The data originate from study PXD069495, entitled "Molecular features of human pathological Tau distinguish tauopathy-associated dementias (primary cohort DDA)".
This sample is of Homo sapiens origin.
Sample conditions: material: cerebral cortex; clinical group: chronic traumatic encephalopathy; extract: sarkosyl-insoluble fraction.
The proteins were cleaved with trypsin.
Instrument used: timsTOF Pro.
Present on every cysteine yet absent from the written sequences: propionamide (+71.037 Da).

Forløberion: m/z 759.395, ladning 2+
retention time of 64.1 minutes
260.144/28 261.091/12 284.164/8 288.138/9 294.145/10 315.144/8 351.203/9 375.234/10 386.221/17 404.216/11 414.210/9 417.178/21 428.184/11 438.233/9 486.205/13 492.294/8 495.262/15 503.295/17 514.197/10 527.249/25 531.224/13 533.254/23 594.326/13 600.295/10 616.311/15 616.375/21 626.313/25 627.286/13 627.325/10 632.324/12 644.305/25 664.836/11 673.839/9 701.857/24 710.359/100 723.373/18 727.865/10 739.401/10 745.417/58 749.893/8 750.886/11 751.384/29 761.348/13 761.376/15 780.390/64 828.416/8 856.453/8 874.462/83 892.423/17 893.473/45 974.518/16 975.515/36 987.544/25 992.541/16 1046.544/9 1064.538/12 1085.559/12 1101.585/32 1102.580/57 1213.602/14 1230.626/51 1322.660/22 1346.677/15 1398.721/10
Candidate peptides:
1) CIENLEELQSLR (90%)
Modified residues: only the fixed ones
Elemental formula: C63H108N18O23S
Monoisotopic mass: 1516.7555 Da
Intensity explained: 35%
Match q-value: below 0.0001
Neutral mass: 1516.775 Da
Order not fixed by the main ion series: C1-I2, S10-R12
Peak annotations:
260.144/28 [a2] 261.091/12 [none] 284.164/8 [none] 288.138/9 [b2] 294.145/10 [none] 315.144/8 [none] 351.203/9 [none] 375.234/10 [y3] 386.221/17 [none] 404.216/11 [none] 414.210/9 [none] 417.178/21 [b3] 428.184/11 [none] 438.233/9 [none] 486.205/13 [none] 492.294/8 [none] 495.262/15 [none] 503.295/17 [y4] 514.197/10 [b4-NH3] 527.249/25 [none] 531.224/13 [b4] 533.254/23 [none] 594.326/13 [none] 600.295/10 [none] 616.311/15 [a5] 616.375/21 [y5] 626.313/25 [none] 627.286/13 [b5-NH3] 627.325/10 [none] 632.324/12 [none] 644.305/25 [b5] 664.836/11 [none] 673.839/9 [none] 701.857/24 [none] 710.359/100 [none] 723.373/18 [none] 727.865/10 [none] 739.401/10 [none] 745.417/58 [y6] 749.893/8 [none] 750.886/11 [none] 751.384/29 [none] 761.348/13 [none] 761.376/15 [none] 780.390/64 [none] 828.416/8 [none] 856.453/8 [y7-H2O] 874.462/83 [y7] 892.423/17 [none] 893.473/45 [none] 974.518/16 [none] 975.515/36 [none] 987.544/25 [y8] 992.541/16 [none] 1046.544/9 [none] 1064.538/12 [none] 1085.559/12 [none] 1101.585/32 [y9] 1102.580/57 [none] 1213.602/14 [y10-NH3] 1230.626/51 [y10] 1322.660/22 [none] 1346.677/15 [none] 1398.721/10 [none]
Likely interfering peptide: VPSENVLGEVGSGFK, charge 2, m/z 759.90; its peaks: y3 351.203, y4 438.233, y6 594.326, b6 626.313, b7 739.401, y8 780.390, y9 893.473, y10 992.541, y13 1322.660